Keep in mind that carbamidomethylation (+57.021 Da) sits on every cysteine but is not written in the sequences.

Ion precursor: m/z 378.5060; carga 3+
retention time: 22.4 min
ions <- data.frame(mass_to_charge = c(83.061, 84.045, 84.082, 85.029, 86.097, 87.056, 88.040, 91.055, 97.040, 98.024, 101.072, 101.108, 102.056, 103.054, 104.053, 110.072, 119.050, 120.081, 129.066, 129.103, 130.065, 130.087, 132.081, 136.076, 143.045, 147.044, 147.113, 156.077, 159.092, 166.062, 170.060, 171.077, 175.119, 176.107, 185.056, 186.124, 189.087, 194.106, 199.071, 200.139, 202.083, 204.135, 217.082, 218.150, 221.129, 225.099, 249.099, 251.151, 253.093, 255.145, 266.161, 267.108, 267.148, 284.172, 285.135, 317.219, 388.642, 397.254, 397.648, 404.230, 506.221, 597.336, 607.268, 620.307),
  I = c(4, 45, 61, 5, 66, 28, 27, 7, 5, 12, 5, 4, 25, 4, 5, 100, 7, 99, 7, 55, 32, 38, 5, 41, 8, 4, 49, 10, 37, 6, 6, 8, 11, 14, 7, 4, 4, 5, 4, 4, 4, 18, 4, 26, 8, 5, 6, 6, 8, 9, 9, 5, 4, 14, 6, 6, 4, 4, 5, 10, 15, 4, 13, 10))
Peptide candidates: {"NDFHSEWAK": "98%"}
Modifications: none
Molecular formula: C51H68N14O16
Theoretical neutral mass: 1132.4938 Da
Matched intensity: 58%
Cleavages seen: 4 of 8
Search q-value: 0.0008
Observed mass: 1132.496 Da
Residues the ladder does not order: N1-H4, S5-E6
What each peak is: 84.045 (immonium E-H2O) | 84.082 (immonium K-NH3) | 87.056 (a1) | 88.040 (immonium D) | 101.108 (immonium K) | 102.056 (immonium E) | 110.072 (immonium H) | 120.081 (immonium F) | 129.103 (y1-H2O) | 130.087 (y1-NH3) | 147.113 (y1) | 159.092 (immonium W) | 194.106 (y3-NH3++) | 200.139 (y2-H2O) | 202.083 (a2) | 218.150 (y2) | 404.230 (y3) | 620.307 (y5)

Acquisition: The proteins underwent trypsin digestion. Tandem mass spectra were obtained by HCD.